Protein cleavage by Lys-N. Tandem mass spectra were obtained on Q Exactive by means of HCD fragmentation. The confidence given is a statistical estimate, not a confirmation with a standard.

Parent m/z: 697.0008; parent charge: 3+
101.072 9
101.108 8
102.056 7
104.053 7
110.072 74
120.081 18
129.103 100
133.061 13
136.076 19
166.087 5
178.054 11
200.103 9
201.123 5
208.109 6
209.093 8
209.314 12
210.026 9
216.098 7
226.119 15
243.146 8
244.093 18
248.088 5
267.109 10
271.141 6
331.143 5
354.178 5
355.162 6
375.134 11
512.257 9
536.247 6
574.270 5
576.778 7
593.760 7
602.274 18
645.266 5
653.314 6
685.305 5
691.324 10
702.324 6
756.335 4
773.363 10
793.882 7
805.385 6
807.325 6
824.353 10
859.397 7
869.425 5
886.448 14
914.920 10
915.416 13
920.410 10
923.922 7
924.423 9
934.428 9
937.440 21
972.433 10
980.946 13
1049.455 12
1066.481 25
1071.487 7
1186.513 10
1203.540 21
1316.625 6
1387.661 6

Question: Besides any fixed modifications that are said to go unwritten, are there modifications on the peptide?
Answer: No reportable modification.

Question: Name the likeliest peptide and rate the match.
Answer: KNEMAQALHEIQREYDN - very strong

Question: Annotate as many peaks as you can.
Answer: 110.072: Imm-H; 1066.481: y8; 937.440: y7; 1203.540: y9; 136.076: Imm-Y; 602.274: y9²⁺; 244.093: int(NE); 226.119: b2-NH3; 886.448: b8; 915.416: y15-NH3²⁺; 133.061: y1; 980.946: y16²⁺; 1049.455: y8-NH3; 375.134: int(NEM); 920.410: y7-NH3; 267.109: int(HE); 691.324: precursor-NH3³⁺; 914.920: y15-H2O²⁺; 773.363: b7; 1186.513: y9-NH3; 972.433: y16-NH3²⁺; 824.353: y6; 200.103: int(AQ); 101.072: Imm-Q; 924.423: y15²⁺ isotope; 512.257: b9²⁺; 101.108: a1; 243.146: b2; 593.760: y9-NH3²⁺; 102.056: Imm-E; 576.778: b10²⁺; 104.053: Imm-M; 923.922: y15²⁺; 793.882: y13²⁺; 216.098: int(NE-CO); 859.397: y14²⁺; 355.162: b3-NH3; 1316.625: y10; 702.324: b6; 807.325: y6-NH3; 1387.661: y11; 271.141: int(AQA); 331.143: int(MAQ); 248.088: y2; 869.425: b8-NH3; 574.270: b5; 354.178: b3-H2O; 685.305: b6-NH3; 756.335: b7-NH3

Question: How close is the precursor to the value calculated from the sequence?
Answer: Taking 696.9971 as the calculated m/z, the error equals +5.3 ppm.

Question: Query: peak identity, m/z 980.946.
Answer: Identity of m/z 980.946: y16²⁺ - the last 16 residues (NEMAQALHEIQREYDN), charge 2+.

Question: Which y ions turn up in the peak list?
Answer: y1, y2, y6, y7, y8, y9, y10, y11, y13, y14, y15 and y16.